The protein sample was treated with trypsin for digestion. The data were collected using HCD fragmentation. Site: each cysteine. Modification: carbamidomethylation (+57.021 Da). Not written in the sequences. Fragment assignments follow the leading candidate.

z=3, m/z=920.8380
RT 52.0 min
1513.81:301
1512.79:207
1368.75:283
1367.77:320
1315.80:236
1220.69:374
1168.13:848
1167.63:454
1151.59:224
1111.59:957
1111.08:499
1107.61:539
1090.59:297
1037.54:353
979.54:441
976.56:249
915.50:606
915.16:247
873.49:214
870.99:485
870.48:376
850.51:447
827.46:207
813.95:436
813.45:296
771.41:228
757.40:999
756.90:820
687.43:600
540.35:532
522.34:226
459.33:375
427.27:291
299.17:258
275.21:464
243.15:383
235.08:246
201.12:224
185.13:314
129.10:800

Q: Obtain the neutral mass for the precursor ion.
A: It is 2759.492 Da, since (m/z − 1.00728) × 3 gives that value.

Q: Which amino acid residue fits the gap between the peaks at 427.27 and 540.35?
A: Gap of 113.08 observed, consistent with residue mass 113.08 for leucine or isoleucine (L/I).

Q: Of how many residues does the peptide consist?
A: A total of 23 residues.

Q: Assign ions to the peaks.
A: 275.21 = y2 +KK; 459.33 = y4 +AI; 850.51 = y7 +YLD; 979.54 = y8 +E; 1107.61 = y9 +Q; 1220.69 = y10 +L; 1367.77 = y11 +F; 1111.08 = y18²⁺; 1167.63 = y19²⁺ +L; 185.13 = b2 +IA; 299.17 = b3 +N; 427.27 = b4 +K; 540.35 = b5 +L; 687.43 = b6 +F; 873.49 = b8 +GE; 827.46 = b14²⁺; 1037.54 = b17²⁺ +QEY; 1151.59 = b19²⁺ +LD; 129.10 = y1-H2O; 1090.59 = y9-NH3; 522.34 = b5-H2O; 915.16 = precursor-NH3³⁺; 243.15 = internal NK; 1111.59 = y18²⁺+i

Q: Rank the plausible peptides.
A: IANKLFGEKTYQFLQEYLDAIKK - 99%

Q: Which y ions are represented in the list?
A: y2, y4, y7, y8, y9, y10, y11, y18 and y19.

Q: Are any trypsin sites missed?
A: Uncut after K4, K9 and K22; total 3.

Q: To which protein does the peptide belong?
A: Serpin B4 (SERPINB4, P48594), residues 103 to 125.